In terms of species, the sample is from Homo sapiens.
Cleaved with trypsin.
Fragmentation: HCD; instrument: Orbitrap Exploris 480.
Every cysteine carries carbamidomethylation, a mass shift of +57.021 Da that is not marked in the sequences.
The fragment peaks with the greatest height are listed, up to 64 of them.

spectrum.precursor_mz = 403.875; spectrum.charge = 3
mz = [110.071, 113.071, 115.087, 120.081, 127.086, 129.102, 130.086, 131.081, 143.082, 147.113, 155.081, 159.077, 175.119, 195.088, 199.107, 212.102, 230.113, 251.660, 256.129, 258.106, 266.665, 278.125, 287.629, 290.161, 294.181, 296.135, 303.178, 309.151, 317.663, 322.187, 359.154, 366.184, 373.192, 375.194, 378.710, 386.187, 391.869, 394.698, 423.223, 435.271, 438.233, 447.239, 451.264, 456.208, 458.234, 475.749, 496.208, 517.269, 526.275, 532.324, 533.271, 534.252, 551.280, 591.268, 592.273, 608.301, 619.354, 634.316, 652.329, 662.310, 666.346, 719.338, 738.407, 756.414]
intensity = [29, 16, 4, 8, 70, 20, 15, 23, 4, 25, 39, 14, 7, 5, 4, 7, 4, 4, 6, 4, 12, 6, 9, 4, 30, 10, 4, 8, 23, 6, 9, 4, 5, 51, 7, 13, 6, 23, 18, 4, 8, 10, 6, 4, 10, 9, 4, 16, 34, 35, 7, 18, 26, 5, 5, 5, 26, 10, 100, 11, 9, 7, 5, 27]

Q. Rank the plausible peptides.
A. GTTGHHSPLFR, probability 99%

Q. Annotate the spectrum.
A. 532.324 y4, 526.275 y9^2, 110.071 Imm-H, 756.414 y6, 619.354 y5, 131.081 a2, 517.269 y9-18^2, 159.077 b2, 266.665 y4^2, 447.239 y7^2, 296.135 b6^2, 475.749 y8^2, 438.233 y7-18^2, 120.081 Imm-F, 175.119 y1, 378.710 y6^2, 322.187 y2, 591.268 b6, 738.407 y6-18, 435.271 y3

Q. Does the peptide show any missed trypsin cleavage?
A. Zero missed sites.